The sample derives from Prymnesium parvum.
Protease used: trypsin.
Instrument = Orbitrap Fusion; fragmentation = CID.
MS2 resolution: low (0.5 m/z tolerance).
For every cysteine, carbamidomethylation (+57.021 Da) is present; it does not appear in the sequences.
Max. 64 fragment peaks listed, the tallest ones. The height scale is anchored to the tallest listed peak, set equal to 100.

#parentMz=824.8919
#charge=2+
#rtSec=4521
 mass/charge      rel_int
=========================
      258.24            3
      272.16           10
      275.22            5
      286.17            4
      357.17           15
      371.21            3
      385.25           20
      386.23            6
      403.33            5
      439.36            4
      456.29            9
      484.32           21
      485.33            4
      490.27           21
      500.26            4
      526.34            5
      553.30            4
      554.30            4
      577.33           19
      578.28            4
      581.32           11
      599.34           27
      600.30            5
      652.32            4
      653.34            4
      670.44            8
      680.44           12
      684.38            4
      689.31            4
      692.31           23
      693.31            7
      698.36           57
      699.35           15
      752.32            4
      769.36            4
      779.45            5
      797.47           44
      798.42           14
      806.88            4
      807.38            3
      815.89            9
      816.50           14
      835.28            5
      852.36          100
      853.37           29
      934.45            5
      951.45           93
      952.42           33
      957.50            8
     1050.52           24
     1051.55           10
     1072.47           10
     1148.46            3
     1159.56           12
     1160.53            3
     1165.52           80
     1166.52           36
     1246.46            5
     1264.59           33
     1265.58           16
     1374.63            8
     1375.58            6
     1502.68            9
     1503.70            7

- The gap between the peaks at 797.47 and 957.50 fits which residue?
  The residue mass of cysteine (C) with carbamidomethylation is 160.03, which matches the gap of 160.03.

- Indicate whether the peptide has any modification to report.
  No, there is none to report.

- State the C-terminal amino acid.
  Lysine [K].

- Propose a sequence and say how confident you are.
  1. VGDIVDVVCDSSQQK [very high, 99%]

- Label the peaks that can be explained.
  275.22,y2+ +QK
403.33,y3+ +Q
490.27,y4+ +S
577.33,y5+ +S
692.31,y6+ +D
852.36,y7+ +C
951.45,y8+ +V
1050.52,y9+ +V
1165.52,y10+ +D
1264.59,y11+ +V
689.31,y12++ +I
272.16,b3+ +VGD
385.25,b4+ +I
484.32,b5+ +V
599.34,b6+ +D
698.36,b7+ +V
797.47,b8+ +V
957.50,b9+ +C
1072.47,b10+ +D
1159.56,b11+ +S
1374.63,b13+ +SQ
1502.68,b14+ +Q
258.24,y2-NH3+
835.28,y7-NH3+
934.45,y8-NH3+
1148.46,y10-NH3+
581.32,b6-H2O+
779.45,b8-H2O+
357.17,a4+
456.29,a5+
670.44,a7+
680.44,b7-H2O+ or y12-H2O++
815.89,p-H2O++
485.33,b5+ 13C
578.28,y5+ 13C
600.30,b6+ 13C
693.31,y6+ 13C
699.35,b7+ 13C
798.42,b8+ 13C
853.37,y7+ 13C
952.42,y8+ 13C
1051.55,y9+ 13C
1160.53,b11+ 13C
1166.52,y10+ 13C
1265.58,y11+ 13C
1375.58,b13+ 13C
1503.70,b14+ 13C

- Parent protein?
  60S ribosomal protein L21 (AB1Y20_018162, A0AB34JQV8), residues 53 to 67.

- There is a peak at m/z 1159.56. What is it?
  The signal at m/z 1159.56 is annotated b11+: the first 11 residues (VGDIVDVVCDS), charge 1+.